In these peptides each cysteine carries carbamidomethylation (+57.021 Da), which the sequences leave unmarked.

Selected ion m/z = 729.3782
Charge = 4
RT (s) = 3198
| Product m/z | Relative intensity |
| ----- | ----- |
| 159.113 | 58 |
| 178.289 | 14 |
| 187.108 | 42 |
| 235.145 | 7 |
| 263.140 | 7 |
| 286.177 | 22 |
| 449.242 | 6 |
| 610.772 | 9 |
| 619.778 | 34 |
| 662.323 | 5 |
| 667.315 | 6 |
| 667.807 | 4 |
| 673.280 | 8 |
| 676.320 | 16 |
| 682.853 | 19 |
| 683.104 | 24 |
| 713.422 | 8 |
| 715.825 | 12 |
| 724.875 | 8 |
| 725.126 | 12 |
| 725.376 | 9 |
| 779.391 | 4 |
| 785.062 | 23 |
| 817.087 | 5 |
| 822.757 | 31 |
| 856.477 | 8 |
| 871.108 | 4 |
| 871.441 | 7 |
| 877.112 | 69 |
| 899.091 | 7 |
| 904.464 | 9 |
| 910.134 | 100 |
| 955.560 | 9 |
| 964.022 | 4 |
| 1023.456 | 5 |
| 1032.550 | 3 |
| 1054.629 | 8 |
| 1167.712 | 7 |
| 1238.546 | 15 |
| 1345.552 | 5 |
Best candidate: SVVYICEHNTN(deam)GAMGIIVNKPLENLK
ID confidence: medium
Competing matches: nothing close
Precursor neutral mass: 2913.484 Da
Peak annotations: 159.113 (a2) | 187.108 (b2) | 235.145 (internal-VY-28) | 263.140 (internal-VY) | 286.177 (b3) | 449.242 (b4) | 682.853 (y24(4+)) | 683.104 (y24(4+) 13C) | 713.422 (y6) | 724.875 (p-18(4+)) | 725.126 (p-17(4+)) | 725.376 (p-17(4+) 13C) | 785.062 (y21(3+)) | 822.757 (y22(3+)) | 856.477 (y16(2+)) | 877.112 (y23(3+)) | 910.134 (y24(3+)) | 955.560 (y8) | 964.022 (y18(2+)) | 1032.550 (y19(2+)) | 1054.629 (y9) | 1167.712 (y10)

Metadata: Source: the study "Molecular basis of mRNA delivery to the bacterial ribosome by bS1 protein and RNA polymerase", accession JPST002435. Sample organism: Escherichia coli. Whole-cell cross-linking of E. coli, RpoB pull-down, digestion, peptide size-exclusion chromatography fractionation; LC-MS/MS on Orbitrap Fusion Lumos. Sample conditions: fraction: peptide SEC fraction 7. For digestion, trypsin was used. The instrument in this experiment was Orbitrap Fusion Lumos; ions were fragmented by HCD.